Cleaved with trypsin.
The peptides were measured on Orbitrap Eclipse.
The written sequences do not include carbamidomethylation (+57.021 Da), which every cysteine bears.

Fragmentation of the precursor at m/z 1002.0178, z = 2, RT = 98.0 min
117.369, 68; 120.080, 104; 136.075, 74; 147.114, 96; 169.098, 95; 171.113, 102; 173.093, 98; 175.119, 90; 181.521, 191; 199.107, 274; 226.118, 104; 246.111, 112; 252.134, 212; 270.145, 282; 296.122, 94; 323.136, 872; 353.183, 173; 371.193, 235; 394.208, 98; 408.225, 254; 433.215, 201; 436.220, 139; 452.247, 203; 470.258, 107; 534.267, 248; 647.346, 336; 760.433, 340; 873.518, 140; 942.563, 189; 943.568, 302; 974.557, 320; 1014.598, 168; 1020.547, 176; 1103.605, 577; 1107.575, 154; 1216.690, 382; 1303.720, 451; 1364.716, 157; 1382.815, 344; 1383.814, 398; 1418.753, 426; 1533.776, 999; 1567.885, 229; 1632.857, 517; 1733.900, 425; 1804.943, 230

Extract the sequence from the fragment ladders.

Precursor record: m/z 1002.0178 | charge 2+ | neutral mass 2002.021 Da.

For the y series, read from the C-terminus and start from water plus a proton (19.018):
y1 175.119: +156.101 = R
y(n) 433.215: +258.096 = a gap consistent with E + E
y(n) 534.267: +101.052 = T
y(n) 647.346: +113.079 = L/I
y(n) 760.433: +113.087 = L/I
y(n) 873.518: +113.085 = L/I
y(n) 974.557: +101.039 = T
y(n) 1103.605: +129.048 = E
y(n) 1216.690: +113.085 = L/I
y(n) 1303.720: +87.030 = S
y(n) 1418.753: +115.033 = D
y(n) 1533.776: +115.023 = D
y(n) 1632.857: +99.081 = V
y(n) 1733.900: +101.043 = T
y(n) 1804.943: +71.043 = A
Intact peptide (MH+) less the final y ion: 198.09 = possibly P + T

The b series goes from the N-terminus, and its starting value is a proton (1.007):
b2 199.107: +198.100 = possibly P + T
b3 270.145: +71.038 = A
b4 371.193: +101.048 = T
b5 470.258: +99.065 = V

Reading, N- to C-terminus: {198.100}ATVDDSLETLLLT{258.096}R (unresolved stretches are given as masses). Read L as L or I.

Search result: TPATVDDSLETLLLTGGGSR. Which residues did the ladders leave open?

TP weighs 198.100, for the gap of 198.100.
GGGS weighs 258.096, for the gap of 258.096.
Its calculated mass is 2002.022 Da, and the precursor gives 2002.021.

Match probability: 99%
Marked peaks: 175.119 [y1], 433.215 [y5], 534.267 [y6], 647.346 [y7], 760.433 [y8], 873.518 [y9], 974.557 [y10], 1103.605 [y11], 1216.690 [y12], 1303.720 [y13], 1418.753 [y14], 1533.776 [y15], 1632.857 [y16], 1733.900 [y17], 1804.943 [y18], 199.107 [b2], 270.145 [b3], 371.193 [b4], 470.258 [b5], 252.134 [b3-18], 353.183 [b4-18], 452.247 [b5-18], 171.113 [a2], 169.098 [internal-PA], 173.093 [internal-AT]